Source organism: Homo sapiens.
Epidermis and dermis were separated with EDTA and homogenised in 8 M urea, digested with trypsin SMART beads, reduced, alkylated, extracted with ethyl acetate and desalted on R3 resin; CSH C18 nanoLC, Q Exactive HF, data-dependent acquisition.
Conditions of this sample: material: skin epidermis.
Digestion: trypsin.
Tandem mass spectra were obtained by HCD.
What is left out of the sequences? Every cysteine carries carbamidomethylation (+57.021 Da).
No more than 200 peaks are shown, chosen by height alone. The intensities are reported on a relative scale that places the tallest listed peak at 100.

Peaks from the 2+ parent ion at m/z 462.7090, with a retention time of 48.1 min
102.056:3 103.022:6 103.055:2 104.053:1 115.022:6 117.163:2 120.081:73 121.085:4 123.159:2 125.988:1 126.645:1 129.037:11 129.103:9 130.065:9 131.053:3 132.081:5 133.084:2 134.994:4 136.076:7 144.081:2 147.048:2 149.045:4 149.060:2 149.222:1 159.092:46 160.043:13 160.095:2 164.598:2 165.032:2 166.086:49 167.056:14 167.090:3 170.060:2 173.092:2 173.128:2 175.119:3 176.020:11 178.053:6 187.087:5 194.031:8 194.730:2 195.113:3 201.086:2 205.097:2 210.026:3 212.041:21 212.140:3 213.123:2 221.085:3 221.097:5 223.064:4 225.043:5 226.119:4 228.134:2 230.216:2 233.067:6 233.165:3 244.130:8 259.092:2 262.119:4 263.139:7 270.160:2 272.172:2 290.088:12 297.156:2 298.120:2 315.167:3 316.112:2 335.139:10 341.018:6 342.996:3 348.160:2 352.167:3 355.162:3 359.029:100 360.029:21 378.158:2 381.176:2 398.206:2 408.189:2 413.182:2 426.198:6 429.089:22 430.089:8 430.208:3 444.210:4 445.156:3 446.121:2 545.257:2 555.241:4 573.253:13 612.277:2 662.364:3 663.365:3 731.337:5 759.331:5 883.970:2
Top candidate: KDAEEWF (95%)
Modified residues: none; Chemical formula: C43H57N9O14; Explained intensity: 35%; Cleavages seen: 5 of 6; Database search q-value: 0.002; Taxon: Homo sapiens; Precursor neutral mass: 923.403 Da; Peptide ends: one end was not made by the enzyme; Order not shown by the fragments: K1-D2
Annotation:
  102.056 Imm-E
  120.081 Imm-F
  121.085 Imm-F 13C
  159.092 Imm-W
  160.095 Imm-W 13C
  166.086 y1
  167.090 y1 13C
  226.119 b2-H2O
  244.130 b2
  297.156 b3-H2O
  315.167 b3
  316.112 internal DAE
  352.167 y2
  426.198 b4-H2O
  444.210 b4
  445.156 internal DAEE
  545.257 a5
  555.241 b5-H2O
  573.253 b5
  731.337 a6
  759.331 b6